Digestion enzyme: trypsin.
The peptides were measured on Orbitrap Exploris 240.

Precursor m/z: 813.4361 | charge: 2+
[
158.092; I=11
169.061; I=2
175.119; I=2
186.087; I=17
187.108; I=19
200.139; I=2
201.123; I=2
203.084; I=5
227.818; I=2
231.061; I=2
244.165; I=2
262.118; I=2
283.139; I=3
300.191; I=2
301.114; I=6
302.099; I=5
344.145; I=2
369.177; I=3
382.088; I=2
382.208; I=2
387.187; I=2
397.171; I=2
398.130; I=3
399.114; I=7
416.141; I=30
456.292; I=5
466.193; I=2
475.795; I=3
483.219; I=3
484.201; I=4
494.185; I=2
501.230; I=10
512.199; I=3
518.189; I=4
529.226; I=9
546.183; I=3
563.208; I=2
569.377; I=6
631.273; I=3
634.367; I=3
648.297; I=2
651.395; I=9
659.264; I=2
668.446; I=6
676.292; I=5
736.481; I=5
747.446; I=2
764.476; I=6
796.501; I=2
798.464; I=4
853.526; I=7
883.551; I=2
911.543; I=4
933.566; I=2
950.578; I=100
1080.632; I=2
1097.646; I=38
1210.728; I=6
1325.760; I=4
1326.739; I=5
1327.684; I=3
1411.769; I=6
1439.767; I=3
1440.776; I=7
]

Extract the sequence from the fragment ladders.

Precursor: m/z 813.4361; charge: 2+; neutral mass: 1624.858 Da.

Reading the y ions from the C-terminus, with water plus a proton (19.018) as the start:
y2 187.108: +168.090 = a gap (could be A + P, in either order)
y3 300.191: +113.083 = L/I
y4 456.292: +156.101 = R
y5 569.377: +113.085 = L/I
y6 668.446: +99.069 = V
y7 796.501: +128.055 = Q
y8 853.526: +57.025 = G
y9 950.578: +97.052 = P
y10 1097.646: +147.068 = F
y11 1210.728: +113.082 = L/I
y12 1325.760: +115.032 = D
y13 1440.776: +115.016 = D
Going from the last y ion to the whole peptide (MH+): 185.09 = a gap (could be A + N, or G + Q, in either order)

Start at 1.007 (a proton) and follow the b series from the N-terminus:
b2 186.087: +185.080 = a gap (could be A + N, or G + Q, in either order)
b3 301.114: +115.027 = D
b4 416.141: +115.027 = D
b5 529.226: +113.085 = L/I
b6 676.292: +147.066 = F
b ion 1439.767: +763.475 = a stretch of undetermined residues
Subtracting water and the last b ion from MH+: 168.09 = a gap (could be A + P, in either order)

So far the sequence reads {185.080}DDLFPGQVLRL{168.090}, with masses in place of the unread parts. Any L could be I.

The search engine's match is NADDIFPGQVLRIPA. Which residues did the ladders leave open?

185.080: NA, 185.080 by calculation
168.090: PA, 168.090 by calculation
Peptide mass: 1624.857 Da (calculated).

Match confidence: 99%
Fragment assignments:
158.09  a2
169.06  b2-NH3
186.09  b2
187.11  y2
231.06  int DD
283.14  int PGQ
300.19  y3
301.11  b3
302.10  int ADD
344.15  int DDI
382.21  int PGQV
398.13  b4-H2O
399.11  b4-NH3
416.14  b4
456.29  y4
475.80  y9++
501.23  a5
512.20  b5-NH3
529.23  b5
569.38  y5
648.30  a6
651.40  int PGQVLR
659.26  b6-NH3
668.45  y6
676.29  b6
796.50  y7
853.53  y8
950.58  y9
1097.65  y10
1210.73  y11
1325.76  y12
1411.77  a13
1439.77  b13
1440.78  y13